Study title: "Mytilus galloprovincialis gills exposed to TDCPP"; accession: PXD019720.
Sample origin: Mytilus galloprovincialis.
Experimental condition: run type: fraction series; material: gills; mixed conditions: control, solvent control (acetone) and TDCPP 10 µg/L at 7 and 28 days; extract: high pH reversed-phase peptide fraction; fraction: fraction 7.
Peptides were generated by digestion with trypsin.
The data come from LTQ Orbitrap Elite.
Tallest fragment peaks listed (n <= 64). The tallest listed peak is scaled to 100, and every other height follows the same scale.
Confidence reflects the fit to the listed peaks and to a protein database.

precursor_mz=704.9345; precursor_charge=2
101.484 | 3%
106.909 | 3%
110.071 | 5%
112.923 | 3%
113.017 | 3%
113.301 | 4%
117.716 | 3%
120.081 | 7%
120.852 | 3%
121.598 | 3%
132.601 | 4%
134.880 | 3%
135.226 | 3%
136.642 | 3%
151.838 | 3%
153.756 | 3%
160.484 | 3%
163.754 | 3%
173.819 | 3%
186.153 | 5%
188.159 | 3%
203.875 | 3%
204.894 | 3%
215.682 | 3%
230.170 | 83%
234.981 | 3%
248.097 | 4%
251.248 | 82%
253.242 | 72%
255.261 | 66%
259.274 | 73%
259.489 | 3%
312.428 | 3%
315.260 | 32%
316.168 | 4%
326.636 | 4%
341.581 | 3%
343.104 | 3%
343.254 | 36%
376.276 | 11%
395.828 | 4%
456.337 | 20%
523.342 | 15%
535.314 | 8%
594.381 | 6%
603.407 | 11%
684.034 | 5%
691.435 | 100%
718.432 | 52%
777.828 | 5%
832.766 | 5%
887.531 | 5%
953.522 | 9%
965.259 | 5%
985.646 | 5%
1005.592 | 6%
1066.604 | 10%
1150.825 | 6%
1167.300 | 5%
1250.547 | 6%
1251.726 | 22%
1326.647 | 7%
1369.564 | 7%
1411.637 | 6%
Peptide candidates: {"(tmt)-IIFDPAFK(tmt)": 0.99}
Modifications: a TMT 6/10/11-plex tag on the N-terminus and a TMT 6/10/11-plex tag on K8 | Theoretical neutral mass: 1407.8532 Da | Precursor mass error: +0.9 ppm | Matched intensity: 44% | Species: Mytilus galloprovincialis | Residues whose order the peaks leave open: none
Marked peaks:
ion	m/z
imm(F)	120.081
cleaved tag	230.170
a1	315.260
int PAF	316.168
b1	343.254
y1	376.276
b2	456.337
y2	523.342
y3	594.381
b3	603.407
y4	691.435
b4	718.432
y6	953.522
y7	1066.604